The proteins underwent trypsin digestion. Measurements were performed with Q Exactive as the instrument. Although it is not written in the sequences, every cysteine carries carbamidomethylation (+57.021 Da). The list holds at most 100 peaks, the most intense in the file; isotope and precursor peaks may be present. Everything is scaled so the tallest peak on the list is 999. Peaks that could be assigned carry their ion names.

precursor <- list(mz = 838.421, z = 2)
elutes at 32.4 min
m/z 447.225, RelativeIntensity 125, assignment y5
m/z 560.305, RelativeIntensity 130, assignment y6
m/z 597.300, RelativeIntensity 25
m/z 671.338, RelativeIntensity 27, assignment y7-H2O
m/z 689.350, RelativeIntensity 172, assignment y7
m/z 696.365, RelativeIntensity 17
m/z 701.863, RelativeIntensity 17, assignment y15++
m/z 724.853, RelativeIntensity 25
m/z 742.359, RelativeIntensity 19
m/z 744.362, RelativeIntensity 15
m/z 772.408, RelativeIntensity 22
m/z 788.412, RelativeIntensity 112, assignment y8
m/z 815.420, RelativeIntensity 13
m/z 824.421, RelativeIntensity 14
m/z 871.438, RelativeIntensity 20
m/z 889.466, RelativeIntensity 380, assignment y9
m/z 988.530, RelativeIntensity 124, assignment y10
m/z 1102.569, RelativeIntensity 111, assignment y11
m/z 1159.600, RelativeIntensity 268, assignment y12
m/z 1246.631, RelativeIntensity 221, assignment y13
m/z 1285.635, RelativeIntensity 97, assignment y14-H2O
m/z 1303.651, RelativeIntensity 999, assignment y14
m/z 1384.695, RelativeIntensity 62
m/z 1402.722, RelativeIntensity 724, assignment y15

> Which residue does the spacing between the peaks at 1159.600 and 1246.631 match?
They sit 87.031 apart, and that matches serine (S) (residue mass 87.032).

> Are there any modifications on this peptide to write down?
The answer is no.

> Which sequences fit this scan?
LCVGSGNVTVELGGGEK, secure, 99%